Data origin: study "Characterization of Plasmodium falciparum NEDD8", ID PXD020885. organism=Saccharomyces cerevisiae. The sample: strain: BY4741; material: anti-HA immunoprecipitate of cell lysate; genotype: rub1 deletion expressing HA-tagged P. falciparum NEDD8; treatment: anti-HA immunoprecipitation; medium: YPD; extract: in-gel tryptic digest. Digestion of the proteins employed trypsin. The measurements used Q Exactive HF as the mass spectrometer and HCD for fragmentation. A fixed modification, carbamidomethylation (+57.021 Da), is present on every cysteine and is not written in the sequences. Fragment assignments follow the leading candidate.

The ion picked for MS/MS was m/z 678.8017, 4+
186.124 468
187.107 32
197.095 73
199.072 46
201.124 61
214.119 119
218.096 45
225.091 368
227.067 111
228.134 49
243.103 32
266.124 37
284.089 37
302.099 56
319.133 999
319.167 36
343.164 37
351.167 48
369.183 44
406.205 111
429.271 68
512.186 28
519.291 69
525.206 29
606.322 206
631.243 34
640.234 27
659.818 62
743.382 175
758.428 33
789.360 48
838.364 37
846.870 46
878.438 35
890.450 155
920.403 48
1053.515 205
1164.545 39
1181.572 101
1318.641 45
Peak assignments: y4 = 406.205, y5 +I = 519.291, y6 +S = 606.322, y7 +H = 743.382, y8 +F = 890.450, y9 +Y = 1053.515, y10 +Q = 1181.572, y11 +H = 1318.641, y11²⁺ = 659.818, y14²⁺ +GSD = 789.360, y15²⁺ +D = 846.870, y16²⁺ +F = 920.403, b2 +NV = 214.119, b3 +E = 343.164, y10-NH3 = 1164.545, y15-NH3²⁺ = 838.364, b2-NH3 = 197.095, a2 = 186.124, int(SI) = 201.124, int(LN) = 228.134, int(HQ) = 266.124, int(EDG-H2O) = 284.089, int(EDG) = 302.099
Call: NVEDGLNMFDGSDHQYFHSISSGR
P(correct): 99%
Next best: -
PTMs: none
Molecular formula: C115H166N34O41S
Precursor error: +3.9 ppm
Matched intensity: 53%
Bond coverage: 13 of 23
Protein: 1,4-alpha-glucan-branching enzyme (GLC3, P32775)
Residues: 292-315
Neutral mass: 2711.178 Da
Order not fixed by the main ion series: N1-V2, D4-M8, G11-D13, S21-R24